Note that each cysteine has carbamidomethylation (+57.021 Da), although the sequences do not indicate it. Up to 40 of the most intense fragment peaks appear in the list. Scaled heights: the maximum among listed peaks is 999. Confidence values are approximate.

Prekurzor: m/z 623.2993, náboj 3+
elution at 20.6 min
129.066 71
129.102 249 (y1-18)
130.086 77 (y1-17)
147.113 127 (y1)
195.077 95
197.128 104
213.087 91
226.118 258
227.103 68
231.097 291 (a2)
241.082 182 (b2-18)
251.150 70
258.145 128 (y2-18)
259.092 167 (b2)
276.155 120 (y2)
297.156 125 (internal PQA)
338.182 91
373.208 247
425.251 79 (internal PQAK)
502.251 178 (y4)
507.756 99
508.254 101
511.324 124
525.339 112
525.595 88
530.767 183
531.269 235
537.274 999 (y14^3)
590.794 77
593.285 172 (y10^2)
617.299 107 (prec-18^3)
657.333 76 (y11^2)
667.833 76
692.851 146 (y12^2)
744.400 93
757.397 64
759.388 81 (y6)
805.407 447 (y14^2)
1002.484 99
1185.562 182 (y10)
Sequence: EEPQAKPEAEEKPEEK, high, 90%
Mods: none; Elemental formula: C79H126N20O32; Calculated monoisotopic mass: 1866.8847 Da; Explained intensity: 62%; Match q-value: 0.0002; From protein: Enoyl reductase (ER) domain-containing protein (PLOB_00011468, A0ABN8QZ56); Taxon: Porites lobata; Observed mass: 1866.876 Da; Residues the ladder does not order: P3-Q4, P7-E10, E11-K12, P13-E14

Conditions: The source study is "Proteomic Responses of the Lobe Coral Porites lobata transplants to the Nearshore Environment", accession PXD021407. The sample originates from Porites lobata. Recorded for this sample: material: coral fragment; extract: host S9 post-mitochondrial protein fraction, tryptic digest. Enzymatic digestion was performed using trypsin. Spectra were acquired by HCD fragmentation; the instrument was Q Exactive.